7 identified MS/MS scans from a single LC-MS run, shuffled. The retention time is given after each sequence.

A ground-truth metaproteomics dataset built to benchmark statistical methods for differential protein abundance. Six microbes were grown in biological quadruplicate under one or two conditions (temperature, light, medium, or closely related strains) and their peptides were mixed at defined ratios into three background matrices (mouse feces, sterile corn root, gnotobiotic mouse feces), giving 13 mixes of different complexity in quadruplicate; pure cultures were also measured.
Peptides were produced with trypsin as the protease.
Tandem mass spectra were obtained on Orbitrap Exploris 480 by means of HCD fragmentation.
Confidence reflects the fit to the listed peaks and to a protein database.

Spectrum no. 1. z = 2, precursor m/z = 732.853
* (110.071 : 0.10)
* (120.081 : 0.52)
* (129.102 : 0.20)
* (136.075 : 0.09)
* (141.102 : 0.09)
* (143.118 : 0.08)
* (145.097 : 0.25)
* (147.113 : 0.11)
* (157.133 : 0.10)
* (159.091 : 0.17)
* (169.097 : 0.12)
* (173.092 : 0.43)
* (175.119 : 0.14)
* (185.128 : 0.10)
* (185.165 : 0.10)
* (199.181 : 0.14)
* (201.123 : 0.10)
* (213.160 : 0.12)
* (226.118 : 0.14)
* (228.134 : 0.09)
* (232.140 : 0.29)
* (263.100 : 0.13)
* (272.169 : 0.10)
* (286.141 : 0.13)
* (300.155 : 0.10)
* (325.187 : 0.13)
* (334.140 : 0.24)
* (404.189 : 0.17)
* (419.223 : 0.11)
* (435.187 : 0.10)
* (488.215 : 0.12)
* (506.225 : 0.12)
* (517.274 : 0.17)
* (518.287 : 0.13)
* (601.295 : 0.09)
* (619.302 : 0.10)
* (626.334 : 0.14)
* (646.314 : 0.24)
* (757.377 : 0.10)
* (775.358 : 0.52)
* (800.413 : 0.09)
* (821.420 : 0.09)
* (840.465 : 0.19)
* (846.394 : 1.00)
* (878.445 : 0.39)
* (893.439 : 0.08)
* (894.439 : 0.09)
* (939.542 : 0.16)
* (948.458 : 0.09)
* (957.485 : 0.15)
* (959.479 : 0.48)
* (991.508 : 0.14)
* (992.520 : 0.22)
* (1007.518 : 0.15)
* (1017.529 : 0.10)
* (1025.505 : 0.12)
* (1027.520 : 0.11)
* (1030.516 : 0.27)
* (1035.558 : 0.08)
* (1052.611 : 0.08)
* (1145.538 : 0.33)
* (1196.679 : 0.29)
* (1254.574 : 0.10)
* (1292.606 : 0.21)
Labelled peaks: 175.12 (y1 +R), 232.14 (y2 +G), 404.19 (y4 +GD), 517.27 (y5 +I), 646.31 (y6 +E), 775.36 (y7 +E), 846.39 (y8 +A), 959.48 (y9 +L), 1030.52 (y10 +A), 1145.54 (y11 +D), 1292.61 (y12 +F), 173.09 (b2 +TA), 435.19 (b4 +FD), 506.23 (b5 +A), 619.30 (b6 +L), 488.22 (b5-H2O), 601.30 (b6-H2O), 145.10 (a2), 157.13 (internal AL-CO), 185.13 (internal AL), 263.10 (internal FD), 286.14 (internal IGD), 300.16 (internal DAL), 334.14 (internal AFD), 120.08 (imm. F)
Ranked matches:
- TAFDALAEEIGDGR: 99%
Eluted at 105.2 min

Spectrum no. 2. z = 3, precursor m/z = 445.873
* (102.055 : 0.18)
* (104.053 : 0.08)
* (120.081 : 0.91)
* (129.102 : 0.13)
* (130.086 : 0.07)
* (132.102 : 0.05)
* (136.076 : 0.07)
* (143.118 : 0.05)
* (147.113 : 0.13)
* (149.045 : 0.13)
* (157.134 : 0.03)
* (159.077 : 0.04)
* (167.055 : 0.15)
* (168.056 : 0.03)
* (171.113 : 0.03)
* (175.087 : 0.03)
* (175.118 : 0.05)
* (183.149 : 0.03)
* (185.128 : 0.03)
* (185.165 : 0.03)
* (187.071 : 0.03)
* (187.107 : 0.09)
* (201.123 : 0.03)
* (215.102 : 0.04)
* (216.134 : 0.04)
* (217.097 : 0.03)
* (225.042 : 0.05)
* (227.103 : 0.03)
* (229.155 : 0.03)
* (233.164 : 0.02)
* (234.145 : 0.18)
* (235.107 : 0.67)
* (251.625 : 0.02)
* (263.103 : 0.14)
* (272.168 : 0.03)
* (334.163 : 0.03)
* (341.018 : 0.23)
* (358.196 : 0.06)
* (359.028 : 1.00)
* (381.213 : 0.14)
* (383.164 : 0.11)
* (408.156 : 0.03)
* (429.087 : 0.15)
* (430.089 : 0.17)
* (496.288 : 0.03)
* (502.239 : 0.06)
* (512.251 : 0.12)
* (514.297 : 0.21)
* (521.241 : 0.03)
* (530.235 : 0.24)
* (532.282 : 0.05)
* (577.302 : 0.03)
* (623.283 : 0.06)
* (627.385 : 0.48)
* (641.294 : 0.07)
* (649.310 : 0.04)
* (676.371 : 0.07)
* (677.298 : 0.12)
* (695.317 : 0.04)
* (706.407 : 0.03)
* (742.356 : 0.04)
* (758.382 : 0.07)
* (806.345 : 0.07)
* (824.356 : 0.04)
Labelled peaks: 147.11 (y1 +K), 234.15 (y2 +S), 381.21 (y3 +F), 512.25 (y4 +M), 641.29 (y5 +E), 695.32 (b5), 824.36 (b6 +E), 129.10 (y1-H2O), 130.09 (y1-NH3), 216.13 (y2-H2O), 623.28 (y5-H2O), 383.16 (b3-H2O), 530.24 (b4-H2O), 677.30 (b5-H2O), 806.35 (b6-H2O), 102.06 (a1), 408.16 (internal FEM), 104.05 (imm. M), 120.08 (imm. F)
Ranked matches:
- EDRFFEMFSK: 99%
Probable co-eluting peptide: DFIRPEI (2+, m/z 445.24): 132.10 (y1), 263.10 (b2), 358.20 (y3), 514.30 (y4), 627.39 (y5), 758.38 (b6)
Eluted at 90.1 min

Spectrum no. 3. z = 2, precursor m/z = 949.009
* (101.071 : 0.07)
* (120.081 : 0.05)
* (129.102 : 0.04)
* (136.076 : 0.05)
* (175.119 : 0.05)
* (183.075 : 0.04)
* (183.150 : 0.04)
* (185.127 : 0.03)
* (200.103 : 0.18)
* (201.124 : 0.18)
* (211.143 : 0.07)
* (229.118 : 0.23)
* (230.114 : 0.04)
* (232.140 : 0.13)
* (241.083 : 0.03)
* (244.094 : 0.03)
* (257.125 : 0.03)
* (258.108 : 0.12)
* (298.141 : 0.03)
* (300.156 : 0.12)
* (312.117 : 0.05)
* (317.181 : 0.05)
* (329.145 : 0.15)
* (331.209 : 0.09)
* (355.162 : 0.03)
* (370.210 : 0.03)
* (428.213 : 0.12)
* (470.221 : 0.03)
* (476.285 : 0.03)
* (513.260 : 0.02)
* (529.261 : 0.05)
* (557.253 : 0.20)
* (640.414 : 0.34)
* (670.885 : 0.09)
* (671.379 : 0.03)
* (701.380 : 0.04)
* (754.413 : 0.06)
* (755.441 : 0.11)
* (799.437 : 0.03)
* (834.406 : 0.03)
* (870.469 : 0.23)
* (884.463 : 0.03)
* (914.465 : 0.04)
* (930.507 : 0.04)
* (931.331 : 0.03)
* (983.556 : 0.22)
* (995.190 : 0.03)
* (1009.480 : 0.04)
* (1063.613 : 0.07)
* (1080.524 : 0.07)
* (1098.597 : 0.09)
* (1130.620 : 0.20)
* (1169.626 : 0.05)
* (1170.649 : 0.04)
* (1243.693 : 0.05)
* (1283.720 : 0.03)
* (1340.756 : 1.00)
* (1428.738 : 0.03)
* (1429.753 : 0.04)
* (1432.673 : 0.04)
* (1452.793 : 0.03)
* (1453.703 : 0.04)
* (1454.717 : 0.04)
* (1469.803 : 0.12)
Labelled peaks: 175.12 (y1 +R), 232.14 (y2 +G), 331.21 (y3 +V), 640.41 (y6 +PVI), 755.44 (y7 +D), 870.47 (y8 +D), 983.56 (y9 +I), 1130.62 (y10 +F), 1243.69 (y11 +L), 1340.76 (y12 +P), 670.89 (y12++), 1469.80 (y13 +E), 799.44 (y14++ +Q), 229.12 (b2 +DI), 300.16 (b3 +A), 428.21 (b4 +Q), 557.25 (b5 +E), 914.47 (b8 +PLF), 1453.70 (b13), 1452.79 (y13-NH3), 201.12 (a2), 529.26 (a5), 183.15 (internal PL-CO), 185.13 (internal IA), 200.10 (internal AQ), 211.14 (internal PL), 230.11 (internal QE-CO), 258.11 (internal QE), 329.15 (internal AQE), 355.16 (internal QEP), 101.07 (imm. Q), 120.08 (imm. F), 1454.72 (b13 13C)
Ranked matches:
- DIAQEPLFIDDPVIVGR: 99%
Eluted at 122.8 min

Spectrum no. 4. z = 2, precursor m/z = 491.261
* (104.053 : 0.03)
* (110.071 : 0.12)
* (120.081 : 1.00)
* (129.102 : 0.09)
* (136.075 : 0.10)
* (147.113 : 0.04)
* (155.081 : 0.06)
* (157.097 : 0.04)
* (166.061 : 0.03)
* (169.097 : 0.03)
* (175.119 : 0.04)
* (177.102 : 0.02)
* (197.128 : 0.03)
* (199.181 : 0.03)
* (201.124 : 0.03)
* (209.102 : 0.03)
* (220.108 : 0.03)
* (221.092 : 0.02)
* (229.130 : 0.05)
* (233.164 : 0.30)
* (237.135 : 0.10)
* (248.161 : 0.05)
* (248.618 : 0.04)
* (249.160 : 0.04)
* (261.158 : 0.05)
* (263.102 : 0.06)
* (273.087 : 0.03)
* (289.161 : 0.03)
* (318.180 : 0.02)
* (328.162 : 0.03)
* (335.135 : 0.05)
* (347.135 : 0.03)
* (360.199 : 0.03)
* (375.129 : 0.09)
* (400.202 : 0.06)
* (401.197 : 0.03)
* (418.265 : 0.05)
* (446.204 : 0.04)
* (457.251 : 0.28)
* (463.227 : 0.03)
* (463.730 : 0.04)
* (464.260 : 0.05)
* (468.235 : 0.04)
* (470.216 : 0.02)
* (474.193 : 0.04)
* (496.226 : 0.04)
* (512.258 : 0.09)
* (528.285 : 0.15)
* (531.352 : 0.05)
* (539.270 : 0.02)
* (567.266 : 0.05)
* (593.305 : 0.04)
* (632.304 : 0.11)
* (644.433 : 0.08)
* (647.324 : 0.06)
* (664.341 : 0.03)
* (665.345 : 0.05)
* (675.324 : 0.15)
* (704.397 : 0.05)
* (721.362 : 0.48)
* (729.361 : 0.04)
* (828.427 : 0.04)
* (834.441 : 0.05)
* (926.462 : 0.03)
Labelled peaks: 175.12 (y1 +R), 464.26 (y4 +AFA), 593.31 (y5 +E), 664.34 (y6 +A), 721.36 (y7 +G), 834.44 (y8 +L), 261.16 (b2 +FL), 318.18 (b3 +G), 229.13 (y2-NH3), 647.32 (y6-NH3), 233.16 (a2), 120.08 (imm. F)
Ranked matches:
- FLGAEAFAR: 99%
Probable co-eluting peptide: VHYAGFFDPGFGHAPAGGR (4+, m/z 490.73): 237.14 (b2), 289.16 (y3), 360.20 (y4), 457.25 (y5), 528.29 (y6), 665.35 (y7), 675.32 (b6), 926.46 (y10)
Eluted at 78.6 min

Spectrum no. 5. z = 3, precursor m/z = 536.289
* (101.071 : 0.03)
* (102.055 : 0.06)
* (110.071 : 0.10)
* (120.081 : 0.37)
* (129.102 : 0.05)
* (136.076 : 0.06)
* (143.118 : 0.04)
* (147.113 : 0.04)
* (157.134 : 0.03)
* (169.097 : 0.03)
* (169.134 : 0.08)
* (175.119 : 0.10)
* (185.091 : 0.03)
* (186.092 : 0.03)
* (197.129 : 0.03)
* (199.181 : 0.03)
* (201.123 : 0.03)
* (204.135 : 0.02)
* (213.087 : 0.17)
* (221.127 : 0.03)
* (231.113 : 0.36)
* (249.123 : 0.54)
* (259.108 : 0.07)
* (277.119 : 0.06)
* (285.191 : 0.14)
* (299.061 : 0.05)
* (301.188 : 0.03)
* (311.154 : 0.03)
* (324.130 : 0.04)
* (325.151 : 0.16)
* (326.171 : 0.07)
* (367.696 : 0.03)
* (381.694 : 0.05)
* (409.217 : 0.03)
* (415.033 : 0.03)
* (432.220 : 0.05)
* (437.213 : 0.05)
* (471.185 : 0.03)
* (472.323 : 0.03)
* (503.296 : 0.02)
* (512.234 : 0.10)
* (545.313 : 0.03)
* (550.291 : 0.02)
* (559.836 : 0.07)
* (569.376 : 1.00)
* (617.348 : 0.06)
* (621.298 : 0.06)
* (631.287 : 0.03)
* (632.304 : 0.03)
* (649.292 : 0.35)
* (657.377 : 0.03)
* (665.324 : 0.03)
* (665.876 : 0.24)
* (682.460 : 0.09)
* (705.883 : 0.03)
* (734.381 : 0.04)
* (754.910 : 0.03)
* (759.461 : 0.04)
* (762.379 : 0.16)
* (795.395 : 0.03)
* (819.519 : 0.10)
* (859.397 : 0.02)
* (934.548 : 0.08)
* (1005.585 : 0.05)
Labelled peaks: 175.12 (y1 +R), 472.32 (y4 +ALL), 569.38 (y5 +P), 285.19 (y5++), 682.46 (y6 +I), 819.52 (y7 +H), 934.55 (y8 +D), 1005.59 (y9 +A), 503.30 (y9++), 559.84 (y10++ +L), 617.35 (y11++ +D), 665.88 (y12++ +P), 277.12 (b2 +EF), 259.11 (b2-H2O), 471.19 (b4-H2O), 102.06 (a1), 249.12 (a2), 169.10 (internal PA), 185.09 (internal PD-CO), 213.09 (internal PD), 324.13 (internal ADH), 326.17 (internal PDL), 437.21 (internal LADH), 512.23 (internal PDLAD), 649.29 (internal PDLADH), 110.07 (imm. H), 120.08 (imm. F)
Ranked matches:
- EFPDLADHIPALLR: 99%
Eluted at 116.8 min

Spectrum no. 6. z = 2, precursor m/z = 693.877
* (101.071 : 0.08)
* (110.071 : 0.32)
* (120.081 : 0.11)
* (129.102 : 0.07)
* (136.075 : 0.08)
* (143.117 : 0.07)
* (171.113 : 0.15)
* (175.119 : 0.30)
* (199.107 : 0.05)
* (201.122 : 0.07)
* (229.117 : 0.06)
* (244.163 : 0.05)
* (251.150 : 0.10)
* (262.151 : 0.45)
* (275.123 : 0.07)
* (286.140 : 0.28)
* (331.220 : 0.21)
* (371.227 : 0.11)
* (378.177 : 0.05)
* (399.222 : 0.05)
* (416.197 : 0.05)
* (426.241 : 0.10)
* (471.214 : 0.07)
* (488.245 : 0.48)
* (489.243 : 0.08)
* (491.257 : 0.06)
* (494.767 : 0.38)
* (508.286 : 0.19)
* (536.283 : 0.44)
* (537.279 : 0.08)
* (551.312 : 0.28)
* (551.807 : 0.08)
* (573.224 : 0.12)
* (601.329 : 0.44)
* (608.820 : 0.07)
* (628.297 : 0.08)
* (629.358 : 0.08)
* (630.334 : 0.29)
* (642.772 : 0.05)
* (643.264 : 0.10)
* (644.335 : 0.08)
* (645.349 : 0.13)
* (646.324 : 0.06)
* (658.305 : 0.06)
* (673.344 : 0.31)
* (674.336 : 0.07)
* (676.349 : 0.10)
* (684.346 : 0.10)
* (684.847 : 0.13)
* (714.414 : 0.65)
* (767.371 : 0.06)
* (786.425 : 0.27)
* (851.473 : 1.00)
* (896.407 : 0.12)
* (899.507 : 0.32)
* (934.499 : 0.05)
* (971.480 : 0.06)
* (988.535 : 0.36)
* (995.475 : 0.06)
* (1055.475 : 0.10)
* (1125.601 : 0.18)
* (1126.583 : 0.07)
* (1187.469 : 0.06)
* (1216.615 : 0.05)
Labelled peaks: 175.12 (y1 +R), 262.15 (y2 +S), 488.25 (y4 +PE), 601.33 (y5 +L), 714.41 (y6 +L), 851.47 (y7 +H), 426.24 (y7++), 988.54 (y8 +H), 494.77 (y8++), 551.31 (y9++ +I), 608.82 (y10++ +D), 171.11 (b2 +VA), 286.14 (b3 +D), 399.22 (b4 +I), 536.28 (b5 +H), 673.34 (b6 +H), 786.43 (b7 +L), 899.51 (b8 +L), 1125.60 (b10 +PE), 471.21 (y4-NH3), 143.12 (a2), 371.23 (a4), 508.29 (a5), 645.35 (a6), 201.12 (internal DI-CO), 229.12 (internal DI), 251.15 (internal IH), 275.12 (internal HH), 110.07 (imm. H)
Ranked matches:
- VADIHHLLPESR: 99%
Eluted at 60.4 min

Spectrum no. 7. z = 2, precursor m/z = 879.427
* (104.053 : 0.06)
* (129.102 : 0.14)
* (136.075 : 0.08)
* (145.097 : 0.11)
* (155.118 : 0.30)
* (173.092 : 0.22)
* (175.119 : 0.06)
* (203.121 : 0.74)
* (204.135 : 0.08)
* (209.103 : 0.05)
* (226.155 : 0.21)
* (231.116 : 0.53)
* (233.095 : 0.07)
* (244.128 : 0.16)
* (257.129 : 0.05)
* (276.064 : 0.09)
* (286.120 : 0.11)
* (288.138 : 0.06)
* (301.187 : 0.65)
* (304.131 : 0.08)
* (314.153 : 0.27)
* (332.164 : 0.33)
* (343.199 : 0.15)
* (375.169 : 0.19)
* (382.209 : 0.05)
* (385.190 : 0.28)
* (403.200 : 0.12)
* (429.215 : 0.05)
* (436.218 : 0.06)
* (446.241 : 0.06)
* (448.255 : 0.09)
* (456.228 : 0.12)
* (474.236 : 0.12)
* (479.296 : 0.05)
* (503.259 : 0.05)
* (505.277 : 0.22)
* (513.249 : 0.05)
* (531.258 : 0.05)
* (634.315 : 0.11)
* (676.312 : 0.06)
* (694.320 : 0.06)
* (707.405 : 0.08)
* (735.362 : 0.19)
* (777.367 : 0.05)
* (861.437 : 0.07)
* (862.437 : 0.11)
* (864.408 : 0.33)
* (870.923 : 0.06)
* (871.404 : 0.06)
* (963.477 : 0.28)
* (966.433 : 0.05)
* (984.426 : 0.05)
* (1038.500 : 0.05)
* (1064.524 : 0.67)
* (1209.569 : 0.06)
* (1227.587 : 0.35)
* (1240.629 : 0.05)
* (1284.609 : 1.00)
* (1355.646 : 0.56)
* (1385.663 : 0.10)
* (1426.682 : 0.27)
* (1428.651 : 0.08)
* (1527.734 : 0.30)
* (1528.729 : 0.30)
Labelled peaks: 204.14 (y2 +KG), 301.19 (y3 +P), 448.26 (y4 +F), 505.28 (y5 +G), 634.32 (y6 +E), 735.36 (y7 +T), 864.41 (y8 +E), 963.48 (y9 +V), 1064.52 (y10 +T), 1227.59 (y11 +Y), 1284.61 (y12 +G), 1355.65 (y13 +A), 1426.68 (y14 +A), 1527.73 (y15 +T), 231.12 (b2 +VM), 332.16 (b3 +T), 403.20 (b4 +A), 474.24 (b5 +A), 531.26 (b6 +G), 694.32 (b7 +Y), 1209.57 (y11-H2O), 314.15 (b3-H2O), 385.19 (b4-H2O), 456.23 (b5-H2O), 513.25 (b6-H2O), 676.31 (b7-H2O), 203.12 (a2), 446.24 (a5), 145.10 (internal TA-CO), 173.09 (internal TA), 226.16 (internal PK), 233.10 (internal MT), 244.13 (internal TAA), 286.12 (internal MTA-H2O), 304.13 (internal MTA), 375.17 (internal MTAA), 104.05 (imm. M), 136.08 (imm. Y), 1528.73 (y15 13C)
Ranked matches:
- VMTAAGYTVETEGFPKG: 99%
Eluted at 85.0 min